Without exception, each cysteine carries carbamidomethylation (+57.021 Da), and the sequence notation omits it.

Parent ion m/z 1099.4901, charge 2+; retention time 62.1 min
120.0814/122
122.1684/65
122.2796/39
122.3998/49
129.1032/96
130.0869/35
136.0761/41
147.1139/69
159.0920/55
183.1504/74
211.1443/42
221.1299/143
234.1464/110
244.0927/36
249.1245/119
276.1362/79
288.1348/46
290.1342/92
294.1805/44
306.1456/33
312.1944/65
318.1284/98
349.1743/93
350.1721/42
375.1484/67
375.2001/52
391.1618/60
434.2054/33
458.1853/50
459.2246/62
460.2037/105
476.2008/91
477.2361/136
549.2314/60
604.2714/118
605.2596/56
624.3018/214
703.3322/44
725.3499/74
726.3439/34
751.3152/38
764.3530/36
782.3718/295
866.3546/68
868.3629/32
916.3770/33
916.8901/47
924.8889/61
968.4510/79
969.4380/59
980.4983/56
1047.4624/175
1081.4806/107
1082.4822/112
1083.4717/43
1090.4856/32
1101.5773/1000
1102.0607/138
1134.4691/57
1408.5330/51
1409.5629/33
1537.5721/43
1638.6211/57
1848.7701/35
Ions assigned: 120.08 [imm. F] | 130.09 [y1-NH3+] | 147.11 [y1+] | 221.13 [a2+] | 249.12 [b2+] | 350.17 [b3+] | 375.20 [y3+] | 604.27 [y5+] | 703.33 [y6+] | 916.38 [y16-NH3++] | 924.89 [y16++] | 1047.46 [y9+] | 1090.49 [parent-H2O++] | 1134.47 [y10+] | 1408.53 [y12+] | 1537.57 [y13+] | 1638.62 [y14+] | 1848.77 [y16+]
Peptide candidates: {"TFTPLTECNSPSCVNDNNK": "90%"}
Modifications: only the fixed ones
Chemical formula: C89H140N26O35S2
Theoretical neutral mass: 2196.9416 Da
Intensity explained: 23%
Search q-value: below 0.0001
From protein: DNA replication licensing factor MCM7 (CDC47, A0A1D8PIE7)
Protein positions: 259-277
Residues the ladder does not order: T1-F2, P4-L5, C8-N9, P11-C13, N15-D16

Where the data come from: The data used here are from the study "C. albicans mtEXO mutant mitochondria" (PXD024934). The sample was taken from Candida albicans. Sample conditions: material: isolated mitochondria; extract: FASP trypsin digest. Cleaved with trypsin. For these measurements the instrument was LTQ Orbitrap Elite and fragmentation was done by HCD.